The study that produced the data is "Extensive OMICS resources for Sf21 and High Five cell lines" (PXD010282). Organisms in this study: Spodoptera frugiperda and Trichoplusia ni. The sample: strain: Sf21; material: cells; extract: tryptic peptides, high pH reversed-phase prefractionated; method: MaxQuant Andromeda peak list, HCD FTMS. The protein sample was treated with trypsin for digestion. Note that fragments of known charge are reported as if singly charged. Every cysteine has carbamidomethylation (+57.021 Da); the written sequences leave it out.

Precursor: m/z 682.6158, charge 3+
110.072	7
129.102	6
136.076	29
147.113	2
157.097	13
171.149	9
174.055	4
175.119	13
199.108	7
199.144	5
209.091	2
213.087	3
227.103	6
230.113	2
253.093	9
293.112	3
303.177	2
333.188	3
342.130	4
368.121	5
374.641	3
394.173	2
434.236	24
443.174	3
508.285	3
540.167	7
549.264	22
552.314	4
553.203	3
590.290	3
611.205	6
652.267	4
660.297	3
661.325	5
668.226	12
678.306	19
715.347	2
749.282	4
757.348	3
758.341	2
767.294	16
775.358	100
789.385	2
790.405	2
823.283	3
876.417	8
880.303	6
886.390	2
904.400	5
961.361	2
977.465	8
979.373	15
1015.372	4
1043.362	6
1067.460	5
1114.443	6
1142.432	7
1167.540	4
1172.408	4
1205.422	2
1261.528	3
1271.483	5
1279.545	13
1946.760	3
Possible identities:
1) VGAGDDHDPDYEPEN(deam)TSAR (99%)
Mods: deamidation on N15 | Molecular formula: C83H120N24O37 | Bonds covered: 12 of 18 | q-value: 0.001 | Organism: Spodoptera frugiperda | Precursor neutral mass: 2044.826 Da | Order not shown by the fragments: A3-H7, P9-D10, S17-A18
Ions assigned: y7 = 775.358; Y immonium = 136.076; y4 = 434.236; y5 = 549.264; y6 = 678.306; b8 = 767.294; b10 = 979.373; y11 = 1279.545; y1 = 175.119; b2 = 157.097; internal DH = 253.093; internal EP-28 = 199.108; H immonium = 110.072; b11 = 1142.432; internal EP = 227.103; a2 = 129.102; a11 = 1114.443; y9 = 1067.460; b12 = 1271.483; internal DDH = 368.121; y8 = 904.400; internal PEN(deam) = 342.130; b7 = 652.267; y3 = 333.188; internal DP = 213.087; y18 = 1946.760; y11-18 = 1261.528; y7-18 = 757.348; internal PEN(deam)T = 443.174; internal YE = 293.112; y6-18 = 660.297; y8-18 = 886.390; internal EP-18 = 209.091; b10-18 = 961.361